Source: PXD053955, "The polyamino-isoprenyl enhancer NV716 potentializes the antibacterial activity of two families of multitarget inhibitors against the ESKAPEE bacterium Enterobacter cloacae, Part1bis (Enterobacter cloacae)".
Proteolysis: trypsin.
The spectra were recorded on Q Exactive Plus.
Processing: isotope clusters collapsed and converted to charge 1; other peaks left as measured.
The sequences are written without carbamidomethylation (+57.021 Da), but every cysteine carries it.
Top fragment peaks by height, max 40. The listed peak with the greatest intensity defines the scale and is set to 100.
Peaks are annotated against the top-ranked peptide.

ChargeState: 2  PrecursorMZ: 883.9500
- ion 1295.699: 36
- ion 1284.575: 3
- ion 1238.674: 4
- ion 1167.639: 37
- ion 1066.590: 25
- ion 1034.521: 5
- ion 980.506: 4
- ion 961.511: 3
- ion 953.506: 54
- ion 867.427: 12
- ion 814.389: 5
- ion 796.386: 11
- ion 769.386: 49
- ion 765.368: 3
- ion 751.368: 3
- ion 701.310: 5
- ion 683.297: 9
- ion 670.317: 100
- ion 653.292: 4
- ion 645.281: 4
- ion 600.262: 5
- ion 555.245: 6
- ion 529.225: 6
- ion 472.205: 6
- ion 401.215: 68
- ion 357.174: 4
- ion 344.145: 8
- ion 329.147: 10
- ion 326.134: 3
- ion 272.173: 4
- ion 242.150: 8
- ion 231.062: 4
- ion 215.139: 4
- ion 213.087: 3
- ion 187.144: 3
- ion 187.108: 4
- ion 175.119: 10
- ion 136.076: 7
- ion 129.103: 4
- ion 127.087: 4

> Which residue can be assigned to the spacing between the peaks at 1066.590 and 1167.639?
With a residue mass of 101.048, threonine (T) matches the gap of 101.049.

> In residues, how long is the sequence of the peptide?
17 residues in total.

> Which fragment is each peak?
* 175.119 = y1 +R
* 401.215 = y3 +PE
* 670.317 = y6 +PGD
* 769.386 = y7 +V
* 953.506 = y9 +AI
* 1066.590 = y10 +L
* 1167.639 = y11 +T
* 1238.674 = y12 +A
* 1295.699 = y13 +G
* 231.062 = b2 +N[Deamidated]D
* 344.145 = b3 +L
* 472.205 = b4 +Q
* 529.225 = b5 +G
* 600.262 = b6 +A
* 701.310 = b7 +T
* 814.389 = b8 +L
* 653.292 = y6-NH3
* 751.368 = y7-H2O
* 326.134 = b3-H2O
* 683.297 = b7-H2O
* 796.386 = b8-H2O
* 867.427 = b9-H2O
* 980.506 = b10-H2O
* 187.144 = TL-CO internal
* 213.087 = DP internal
* 215.139 = TL internal
* 242.150 = LQ internal
* 357.174 = DLQ internal

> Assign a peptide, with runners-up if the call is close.
- N[Deamidated]DLQGATLAIVPGDPER (confidence 99%)

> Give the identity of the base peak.
What appears at m/z 670.317 is y6, namely the last 6 residues (PGDPER), charge 1+.

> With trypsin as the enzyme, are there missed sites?
Zero missed sites.